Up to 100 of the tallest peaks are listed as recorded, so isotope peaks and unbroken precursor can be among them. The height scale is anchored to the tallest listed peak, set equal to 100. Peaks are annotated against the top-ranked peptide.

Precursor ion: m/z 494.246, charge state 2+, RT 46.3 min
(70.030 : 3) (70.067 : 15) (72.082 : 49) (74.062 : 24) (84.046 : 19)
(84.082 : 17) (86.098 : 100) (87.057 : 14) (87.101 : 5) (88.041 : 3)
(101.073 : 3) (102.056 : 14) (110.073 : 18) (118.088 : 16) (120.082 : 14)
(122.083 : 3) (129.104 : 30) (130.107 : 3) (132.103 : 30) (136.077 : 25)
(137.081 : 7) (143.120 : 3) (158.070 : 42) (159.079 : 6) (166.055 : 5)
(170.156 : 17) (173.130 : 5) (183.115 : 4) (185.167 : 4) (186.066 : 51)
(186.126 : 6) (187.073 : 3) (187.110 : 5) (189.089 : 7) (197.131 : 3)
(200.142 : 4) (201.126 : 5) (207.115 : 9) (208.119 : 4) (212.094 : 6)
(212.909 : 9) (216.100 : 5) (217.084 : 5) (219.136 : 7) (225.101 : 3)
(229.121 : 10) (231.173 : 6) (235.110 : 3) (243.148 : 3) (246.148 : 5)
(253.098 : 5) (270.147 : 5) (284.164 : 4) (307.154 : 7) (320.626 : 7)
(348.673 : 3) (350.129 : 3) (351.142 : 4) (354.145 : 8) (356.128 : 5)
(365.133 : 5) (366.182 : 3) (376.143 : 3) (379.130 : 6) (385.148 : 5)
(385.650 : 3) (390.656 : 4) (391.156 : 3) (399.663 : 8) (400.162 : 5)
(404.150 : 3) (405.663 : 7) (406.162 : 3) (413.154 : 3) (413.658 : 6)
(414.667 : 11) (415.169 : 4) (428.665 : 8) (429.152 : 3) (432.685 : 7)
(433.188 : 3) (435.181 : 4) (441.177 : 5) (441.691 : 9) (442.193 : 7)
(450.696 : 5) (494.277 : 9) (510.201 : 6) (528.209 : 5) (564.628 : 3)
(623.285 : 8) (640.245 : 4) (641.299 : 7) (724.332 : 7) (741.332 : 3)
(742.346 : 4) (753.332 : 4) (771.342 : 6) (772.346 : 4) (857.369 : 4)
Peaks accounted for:
  132.103 y1 +L
  246.148 y2 +N
  217.084 b2 +SE
  354.145 b3 +H
  441.177 b4 +S
  528.209 b5 +S
  641.299 b6 +L
  742.346 b7 +T
  229.121 y2-NH3
  510.201 b5-H2O
  623.285 b6-H2O
  724.332 b7-H2O
  189.089 a2
  74.062 immonium T
  84.046 immonium E-H2O
  86.098 immonium L/I
  87.057 immonium N
  102.056 immonium E
  110.073 immonium H
  87.101 immonium L/I 13C
Best candidate: SEHSSLTNL
Estimated confidence: 99%
Chemical formula: C40H66N12O17 | Theoretical neutral mass: 986.4669 Da | Share of listed intensity explained: 33% | Cleavages seen: 7 of 8 | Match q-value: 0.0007 | Protein match: Cytosolic carboxypeptidase-like protein 5 (AGBL5, Q8NDL9) | Position in protein: 581-589 | Neutral mass: 986.477 Da | Order not shown by the fragments: S1-E2

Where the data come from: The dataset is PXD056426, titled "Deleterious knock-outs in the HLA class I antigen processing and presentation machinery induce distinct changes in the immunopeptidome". Species sampled: Homo sapiens. Prep note: protease digestion skipped. Instrument = Q Exactive HF; fragmentation = HCD.